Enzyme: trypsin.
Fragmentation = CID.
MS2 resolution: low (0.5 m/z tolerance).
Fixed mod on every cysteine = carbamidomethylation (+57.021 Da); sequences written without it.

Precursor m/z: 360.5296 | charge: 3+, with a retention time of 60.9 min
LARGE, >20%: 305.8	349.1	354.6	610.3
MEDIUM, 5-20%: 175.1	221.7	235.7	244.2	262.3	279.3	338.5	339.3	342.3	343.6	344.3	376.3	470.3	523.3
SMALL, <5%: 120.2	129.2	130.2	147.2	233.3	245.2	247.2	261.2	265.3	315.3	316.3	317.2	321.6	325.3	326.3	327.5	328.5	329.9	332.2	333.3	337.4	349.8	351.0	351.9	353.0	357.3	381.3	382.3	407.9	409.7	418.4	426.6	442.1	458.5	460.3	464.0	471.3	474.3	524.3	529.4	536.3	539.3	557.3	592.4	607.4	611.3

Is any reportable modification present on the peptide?
No modification to report.

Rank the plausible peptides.
KDILSFNDK
Conf.: 0.99

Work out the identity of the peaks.
- imm F, 120.2
- y1+, 147.2
- b4++, 235.7
- b2+, 244.2
- y2+ or y4++, 262.3
- b5++, 279.3
- y5++, 305.8
- p-H2O+++, 354.6
- y3+, 376.3
- b4+, 470.3
- b4+ M+1, 471.3
- y4+, 523.3
- y4+ M+1, 524.3
- b5+, 557.3
- y5+, 610.3
- y5+ M+1, 611.3

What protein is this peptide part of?
Protein lap4 (CGI_10025025, K1QIL3), residues 1565 to 1573.

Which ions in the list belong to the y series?
y1, y3, y4 and y5.